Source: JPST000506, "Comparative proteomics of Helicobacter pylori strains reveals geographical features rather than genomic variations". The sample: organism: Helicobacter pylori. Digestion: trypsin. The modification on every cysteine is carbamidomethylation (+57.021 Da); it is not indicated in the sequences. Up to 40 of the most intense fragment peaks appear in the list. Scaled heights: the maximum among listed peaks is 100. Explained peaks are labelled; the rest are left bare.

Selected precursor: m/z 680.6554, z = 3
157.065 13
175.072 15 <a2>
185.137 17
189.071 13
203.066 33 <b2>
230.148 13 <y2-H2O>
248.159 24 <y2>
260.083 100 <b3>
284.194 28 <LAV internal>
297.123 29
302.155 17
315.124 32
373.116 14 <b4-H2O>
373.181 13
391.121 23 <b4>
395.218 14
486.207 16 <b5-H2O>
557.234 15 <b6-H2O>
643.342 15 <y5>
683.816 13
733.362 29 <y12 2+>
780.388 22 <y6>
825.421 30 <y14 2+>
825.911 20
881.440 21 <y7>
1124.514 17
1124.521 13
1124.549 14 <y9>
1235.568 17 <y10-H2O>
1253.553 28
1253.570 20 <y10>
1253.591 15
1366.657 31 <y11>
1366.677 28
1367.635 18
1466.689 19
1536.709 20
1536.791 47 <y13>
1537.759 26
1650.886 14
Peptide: SDGMLAVIENETHTFFTK
Match probability: 0.99
Alternatives: nothing close
PTMs: none
Molecular formula: C90H138N22O30S
Backbone bonds with an ion: 12 of 17
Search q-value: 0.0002
Residues the ladder does not order: S1-D2, N10-E11, T14-F16, T17-K18